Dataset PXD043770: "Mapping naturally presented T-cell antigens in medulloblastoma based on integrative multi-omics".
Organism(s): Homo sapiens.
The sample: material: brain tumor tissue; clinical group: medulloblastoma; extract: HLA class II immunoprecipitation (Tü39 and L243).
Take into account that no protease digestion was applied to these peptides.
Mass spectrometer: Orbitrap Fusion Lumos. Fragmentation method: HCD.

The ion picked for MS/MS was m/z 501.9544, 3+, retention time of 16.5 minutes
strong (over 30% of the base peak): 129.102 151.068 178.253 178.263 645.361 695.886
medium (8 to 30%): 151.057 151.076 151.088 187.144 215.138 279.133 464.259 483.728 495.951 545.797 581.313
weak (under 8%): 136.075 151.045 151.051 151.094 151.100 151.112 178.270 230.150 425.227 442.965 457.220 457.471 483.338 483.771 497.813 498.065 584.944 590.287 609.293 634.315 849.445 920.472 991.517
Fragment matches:
634.32  y6
849.45  y8
425.23  y8^2
920.47  y9
991.52  y10
545.80  y11^2
581.31  y12^2
645.36  y13^2
695.89  y14^2
464.26  y14^3
215.14  b2
187.14  a2
495.95  p-18^3
Potential peptides:
  ITKAVAASKERSGVS | 99%
Calculated monoisotopic mass: 1502.8417 Da | Mass error: -0.2 ppm | Matched intensity: 31% | Backbone bonds with an ion: 8 of 14 | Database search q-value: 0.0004 | Neutral mass: 1502.841 Da | Order not fixed by the main ion series: S8-K9, E10-S15